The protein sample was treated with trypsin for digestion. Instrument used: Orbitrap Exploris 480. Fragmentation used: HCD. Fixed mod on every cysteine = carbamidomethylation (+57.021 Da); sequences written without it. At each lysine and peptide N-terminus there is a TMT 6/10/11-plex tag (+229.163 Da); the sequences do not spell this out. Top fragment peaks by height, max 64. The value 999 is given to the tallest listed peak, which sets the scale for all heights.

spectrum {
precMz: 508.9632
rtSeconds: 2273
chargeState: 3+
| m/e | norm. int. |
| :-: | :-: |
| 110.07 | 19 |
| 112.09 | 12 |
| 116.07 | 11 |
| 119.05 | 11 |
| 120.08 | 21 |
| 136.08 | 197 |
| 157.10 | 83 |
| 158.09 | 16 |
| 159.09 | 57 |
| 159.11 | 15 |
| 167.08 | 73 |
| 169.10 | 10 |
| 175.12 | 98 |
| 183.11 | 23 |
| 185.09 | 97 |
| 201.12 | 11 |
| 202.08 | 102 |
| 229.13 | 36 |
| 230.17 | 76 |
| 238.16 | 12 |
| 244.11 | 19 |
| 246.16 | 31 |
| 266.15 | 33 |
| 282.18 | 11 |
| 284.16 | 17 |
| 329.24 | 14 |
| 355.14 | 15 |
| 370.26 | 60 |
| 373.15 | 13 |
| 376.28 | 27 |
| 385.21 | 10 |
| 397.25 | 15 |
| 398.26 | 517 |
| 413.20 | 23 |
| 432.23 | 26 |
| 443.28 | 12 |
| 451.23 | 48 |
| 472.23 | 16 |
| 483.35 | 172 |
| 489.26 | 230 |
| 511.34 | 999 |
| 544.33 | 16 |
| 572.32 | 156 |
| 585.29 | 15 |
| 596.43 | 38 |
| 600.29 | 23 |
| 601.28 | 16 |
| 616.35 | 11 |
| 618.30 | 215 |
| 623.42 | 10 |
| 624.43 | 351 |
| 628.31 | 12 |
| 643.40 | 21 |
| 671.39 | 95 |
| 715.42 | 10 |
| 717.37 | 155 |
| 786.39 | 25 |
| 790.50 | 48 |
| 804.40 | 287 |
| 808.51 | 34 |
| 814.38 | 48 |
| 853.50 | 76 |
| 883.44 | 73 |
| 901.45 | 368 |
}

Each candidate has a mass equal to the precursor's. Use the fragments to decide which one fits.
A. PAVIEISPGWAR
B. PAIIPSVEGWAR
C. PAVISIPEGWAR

B, peptide PAIIPSVEGWAR. Matched b and y ions: 5 for A, 13 for B and 6 for C.

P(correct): 99%
Annotated peaks:
ion	m/z
immonium R-NH3	112.09
internal-PS-CO	157.10
y(1)-NH3	158.09
immonium W	159.09
internal-PS-H2O	167.08
y(1)	175.12
internal-PS	185.09
y(2)-NH3	229.13
intact tag	230.17
internal-GW	244.11
y(2)	246.16
internal-PSV-H2O	266.15
internal-PSV	284.16
internal-EGW-H2O	355.14
a(2)	370.26
internal-EGW	373.15
b(2)	398.26
internal-PSVE	413.20
y(3)	432.23
y(8) 2+	451.23
y(4)-NH3	472.23
a(3)	483.35
y(4)	489.26
b(3)	511.34
a(4)	596.43
y(5)-H2O	600.29
y(5)-NH3	601.28
y(5)	618.30
b(4)	624.43
y(6)	717.37
y(7)-H2O	786.39
b(6)-H2O	790.50
y(7)	804.40
b(6)	808.51
y(8)-H2O	883.44
y(8)	901.45